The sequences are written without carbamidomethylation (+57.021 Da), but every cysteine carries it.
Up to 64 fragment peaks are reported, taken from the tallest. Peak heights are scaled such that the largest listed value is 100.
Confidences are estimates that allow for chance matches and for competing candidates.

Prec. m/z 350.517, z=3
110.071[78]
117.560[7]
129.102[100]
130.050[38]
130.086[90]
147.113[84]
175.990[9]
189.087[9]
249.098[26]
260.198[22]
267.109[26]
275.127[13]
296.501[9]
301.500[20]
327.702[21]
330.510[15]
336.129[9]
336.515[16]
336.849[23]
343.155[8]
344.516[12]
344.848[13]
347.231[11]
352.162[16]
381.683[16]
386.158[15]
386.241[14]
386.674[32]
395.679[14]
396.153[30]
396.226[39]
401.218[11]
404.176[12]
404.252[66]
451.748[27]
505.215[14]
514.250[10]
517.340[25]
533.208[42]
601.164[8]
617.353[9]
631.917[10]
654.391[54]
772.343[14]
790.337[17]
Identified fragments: 110.071: H immonium, 129.102: y1-18, 130.050: b1, 130.086: y1-17, 147.113: y1, 260.198: y2, 267.109: b4^2, 275.127: internal HH, 327.702: y6^2, 343.155: b6-18^2, 344.516: p-18^3, 344.848: p-17^3, 347.231: y3, 352.162: b6^2, 386.241: y4-18, 386.674: b7-18^2, 395.679: b7^2, 396.153: b3, 396.226: y7^2, 404.252: y4, 451.748: y8-18^2, 505.215: a4, 517.340: y5, 533.208: b4, 654.391: y6, 772.343: b7-18, 790.337: b7
Potential peptides: {"[Acetyl]-SEHHLGSLK": 0.99}
Modified residues: acetylation on the N-terminus | Molecular formula: C45H72N14O15 | Calculated mass: 1048.5302 Da | Explained intensity: 80% | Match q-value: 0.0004 | Protein match: Leukocyte elastase inhibitor C (BV898_10303, A0A1W0WKC9) | Species: Hypsibius exemplaris | Measured neutral mass: 1048.529 Da | Residues the ladder does not order: none

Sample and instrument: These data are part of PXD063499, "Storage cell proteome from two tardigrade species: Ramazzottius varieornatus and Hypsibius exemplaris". Species in the dataset: Ramazzottius varieornatus and Hypsibius exemplaris. The sample: material: storage cells; treatment: starved 48 h. Proteolytic enzyme: trypsin. For these measurements the instrument was Orbitrap Exploris 480 and fragmentation was done by HCD.